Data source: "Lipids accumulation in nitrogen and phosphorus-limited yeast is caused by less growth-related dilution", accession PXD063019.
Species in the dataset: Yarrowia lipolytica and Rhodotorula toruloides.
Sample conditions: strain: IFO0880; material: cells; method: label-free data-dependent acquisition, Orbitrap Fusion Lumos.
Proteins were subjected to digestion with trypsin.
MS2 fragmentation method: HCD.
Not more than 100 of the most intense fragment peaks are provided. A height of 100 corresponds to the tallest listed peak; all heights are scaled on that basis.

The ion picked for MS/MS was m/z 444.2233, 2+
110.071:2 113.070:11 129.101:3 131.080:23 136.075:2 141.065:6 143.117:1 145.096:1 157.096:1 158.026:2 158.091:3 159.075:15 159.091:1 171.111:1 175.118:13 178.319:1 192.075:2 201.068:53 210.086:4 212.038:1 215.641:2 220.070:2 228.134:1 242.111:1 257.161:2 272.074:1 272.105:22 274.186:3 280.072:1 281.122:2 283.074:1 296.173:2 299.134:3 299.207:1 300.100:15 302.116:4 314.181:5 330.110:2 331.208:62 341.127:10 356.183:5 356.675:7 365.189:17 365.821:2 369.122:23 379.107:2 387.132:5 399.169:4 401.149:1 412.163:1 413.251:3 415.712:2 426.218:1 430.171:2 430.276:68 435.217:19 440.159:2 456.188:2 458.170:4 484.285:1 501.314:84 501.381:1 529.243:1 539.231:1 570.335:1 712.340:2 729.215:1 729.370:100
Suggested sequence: GTC[Nethylmaleimide]AVGVR (confident, 99%)
Mods: N-ethylmaleimide on C3 | Chemical formula: C36H62N12O12S | Explained intensity: 81% | Bonds covered: 7 of 7 | Neutral mass: 886.432 Da | Stretches of unproven order: none
Ions assigned: 129.101 VG-CO internal | 131.080 a2 | 141.065 b2-H2O | 143.117 AV-CO internal | 157.096 VG internal | 158.091 y1-NH3 | 159.075 b2 | 171.111 AV internal | 175.118 y1 | 215.641 y4^2 | 228.134 AVG internal | 257.161 y2-NH3 | 272.105 C[Nethylmaleimide]A-CO internal | 274.186 y2 | 300.100 C[Nethylmaleimide]A internal | 302.116 TC[Nethylmaleimide]-CO internal | 314.181 y3-NH3 | 330.110 TC[Nethylmaleimide] internal | 331.208 y3 | 356.675 y6-NH3^2 | 365.189 y6^2 | 369.122 b3-H2O | 387.132 b3 | 399.169 C[Nethylmaleimide]AV internal | 401.149 TC[Nethylmaleimide]A internal | 413.251 y4-NH3 | 415.712 y7^2 | 430.171 a4 | 430.276 y4 | 435.217 prec-H2O^2 | 440.159 b4-H2O | 456.188 C[Nethylmaleimide]AVG internal | 458.170 b4 | 484.285 y5-NH3 | 501.314 y5 | 539.231 b5-H2O | 712.340 y6-NH3 | 729.370 y6